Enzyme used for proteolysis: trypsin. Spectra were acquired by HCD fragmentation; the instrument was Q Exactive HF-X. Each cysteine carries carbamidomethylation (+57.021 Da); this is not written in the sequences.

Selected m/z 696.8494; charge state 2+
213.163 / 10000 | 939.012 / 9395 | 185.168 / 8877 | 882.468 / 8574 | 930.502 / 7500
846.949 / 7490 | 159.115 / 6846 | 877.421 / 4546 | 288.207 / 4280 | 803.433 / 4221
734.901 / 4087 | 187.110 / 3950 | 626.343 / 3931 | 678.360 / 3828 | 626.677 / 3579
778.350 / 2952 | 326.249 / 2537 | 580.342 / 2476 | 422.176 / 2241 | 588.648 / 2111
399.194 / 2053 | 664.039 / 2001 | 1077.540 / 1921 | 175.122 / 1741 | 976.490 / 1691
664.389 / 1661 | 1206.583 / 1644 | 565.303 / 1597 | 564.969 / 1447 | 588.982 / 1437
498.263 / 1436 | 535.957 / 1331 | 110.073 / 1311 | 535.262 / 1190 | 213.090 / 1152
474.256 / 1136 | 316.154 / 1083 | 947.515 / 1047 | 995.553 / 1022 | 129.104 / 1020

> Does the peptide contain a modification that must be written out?
None to report.

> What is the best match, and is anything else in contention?
SVETVVNEICDK
Estimated confidence: near certain

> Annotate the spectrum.
y1-H2O at 129.10 | a2 at 159.12 | b2 at 187.11 | b3 at 316.15 | b4-H2O at 399.19 | y3 at 422.18 | b5-H2O at 498.26 | y4 at 535.26 | y6 at 778.35 | y7 at 877.42 | y8 at 976.49 | y9 at 1077.54 | y10 at 1206.58